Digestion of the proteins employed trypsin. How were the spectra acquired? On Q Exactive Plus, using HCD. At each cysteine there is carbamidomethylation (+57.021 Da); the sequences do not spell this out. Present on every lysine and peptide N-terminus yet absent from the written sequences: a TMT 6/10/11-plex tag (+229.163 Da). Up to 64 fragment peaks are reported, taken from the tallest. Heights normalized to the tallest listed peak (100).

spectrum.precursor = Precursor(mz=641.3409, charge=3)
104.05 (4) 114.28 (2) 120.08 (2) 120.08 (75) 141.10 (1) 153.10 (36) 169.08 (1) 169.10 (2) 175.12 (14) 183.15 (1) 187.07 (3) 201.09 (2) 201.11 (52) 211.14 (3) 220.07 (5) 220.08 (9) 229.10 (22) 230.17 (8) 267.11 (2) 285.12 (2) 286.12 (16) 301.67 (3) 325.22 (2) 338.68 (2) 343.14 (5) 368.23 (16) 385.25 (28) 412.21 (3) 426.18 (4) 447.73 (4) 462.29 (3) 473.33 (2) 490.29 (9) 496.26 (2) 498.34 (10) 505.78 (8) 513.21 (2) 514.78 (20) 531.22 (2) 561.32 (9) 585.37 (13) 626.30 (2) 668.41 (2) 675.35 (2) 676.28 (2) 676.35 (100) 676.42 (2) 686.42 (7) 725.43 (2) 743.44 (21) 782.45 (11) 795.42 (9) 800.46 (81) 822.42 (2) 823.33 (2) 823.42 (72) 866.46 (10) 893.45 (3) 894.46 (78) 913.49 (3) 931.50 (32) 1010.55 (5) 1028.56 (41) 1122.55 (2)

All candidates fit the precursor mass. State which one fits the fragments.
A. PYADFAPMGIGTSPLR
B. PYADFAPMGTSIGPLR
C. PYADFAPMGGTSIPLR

The peptide is PYADFAPMGGTSIPLR (C).

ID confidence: very strong, 99%
Peaks accounted for: immonium M at 104.05, immonium F at 120.08, AP-CO internal at 141.10, AP internal at 169.10, y1 at 175.12, IP-CO internal at 183.15, AD internal at 187.07, PM-CO internal at 201.11, IP internal at 211.14, PM internal at 229.10, intact tag at 230.17, PMG internal at 286.12, PMGG internal at 343.14, y3-NH3 at 368.23, y3 at 385.25, a2 at 462.29, b2 at 490.29, y4 at 498.34, y10-H2O²⁺ at 505.78, y10²⁺ at 514.78, PMGGTS internal at 531.22, b3 at 561.32, y5 at 585.37, y6-H2O at 668.41, b4 at 676.35, y6 at 686.42, y7-H2O at 725.43, y7 at 743.44, y8-H2O at 782.45, a5 at 795.42, y8 at 800.46, b5 at 823.42, a6 at 866.46, b6 at 894.46, y9-H2O at 913.49, y9 at 931.50, y10-H2O at 1010.55, y10 at 1028.56, b8 at 1122.55